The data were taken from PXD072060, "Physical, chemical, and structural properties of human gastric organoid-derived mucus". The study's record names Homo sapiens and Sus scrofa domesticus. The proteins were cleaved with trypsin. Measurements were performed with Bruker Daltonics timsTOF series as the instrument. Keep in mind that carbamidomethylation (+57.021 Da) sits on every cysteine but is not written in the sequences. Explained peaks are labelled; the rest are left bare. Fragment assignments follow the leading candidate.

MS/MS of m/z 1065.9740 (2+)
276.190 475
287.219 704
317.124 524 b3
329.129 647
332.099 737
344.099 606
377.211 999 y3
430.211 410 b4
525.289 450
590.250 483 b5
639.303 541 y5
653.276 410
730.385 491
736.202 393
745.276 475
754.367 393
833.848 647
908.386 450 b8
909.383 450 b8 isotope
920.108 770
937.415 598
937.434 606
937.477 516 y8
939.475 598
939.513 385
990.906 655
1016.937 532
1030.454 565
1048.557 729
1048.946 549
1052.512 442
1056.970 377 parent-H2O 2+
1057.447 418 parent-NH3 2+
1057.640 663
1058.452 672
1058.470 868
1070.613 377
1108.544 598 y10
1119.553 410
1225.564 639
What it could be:
1. VCGLCGNFDGNALNDFTTR (90%)
Elemental formula: C88H135N27O31S2; Calculated mass: 2129.9259 Da; Mass error: +3.6 ppm; Backbone bonds with an ion: 8 of 18; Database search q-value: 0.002; Neutral mass: 2129.933 Da